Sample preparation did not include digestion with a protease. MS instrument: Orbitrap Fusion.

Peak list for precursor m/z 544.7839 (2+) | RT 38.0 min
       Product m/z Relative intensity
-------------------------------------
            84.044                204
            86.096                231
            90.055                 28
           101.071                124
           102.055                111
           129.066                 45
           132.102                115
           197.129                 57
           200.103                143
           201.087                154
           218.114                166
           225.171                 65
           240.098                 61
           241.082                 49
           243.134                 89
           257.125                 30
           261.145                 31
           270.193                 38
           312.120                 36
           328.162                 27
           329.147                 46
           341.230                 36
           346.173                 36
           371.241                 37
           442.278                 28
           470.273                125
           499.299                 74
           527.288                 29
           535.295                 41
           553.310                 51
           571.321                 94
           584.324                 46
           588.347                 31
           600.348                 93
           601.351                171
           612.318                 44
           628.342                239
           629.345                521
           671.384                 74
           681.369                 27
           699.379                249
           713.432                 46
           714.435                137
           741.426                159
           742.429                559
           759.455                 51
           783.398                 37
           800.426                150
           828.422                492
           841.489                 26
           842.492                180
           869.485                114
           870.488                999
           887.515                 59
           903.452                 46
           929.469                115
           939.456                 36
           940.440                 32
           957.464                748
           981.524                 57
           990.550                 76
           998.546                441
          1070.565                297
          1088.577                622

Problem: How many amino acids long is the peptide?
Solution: The peptide has 9 residues.

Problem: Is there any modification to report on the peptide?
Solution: Modifications to report: none.

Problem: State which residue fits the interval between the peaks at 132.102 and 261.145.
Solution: Difference 129.043, in line with glutamate (E) (residue mass 129.043).

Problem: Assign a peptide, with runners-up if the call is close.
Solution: RLAETQEEI (prob. 99%)

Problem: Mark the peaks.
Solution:
imm E-18: 84.044
imm L/I: 86.096
imm Q: 101.071
imm E: 102.055
y1: 132.102
y2-18: 243.134
y2: 261.145
b2: 270.193
b3: 341.230
a4: 442.278
b4: 470.273
b5-18: 553.310
b5: 571.321
a6: 671.384
b6-18: 681.369
b6: 699.379
a7: 800.426
b7: 828.422
a8: 929.469
b8-18: 939.456
b8-17: 940.440
b8: 957.464
Further peaks fit a co-eluting peptide: RLTQELQQA [z=2] - y1 90.055, y2 218.114, y3 346.173, b3 371.241, b4 499.299, b5 628.342, b6 741.426, b7 869.485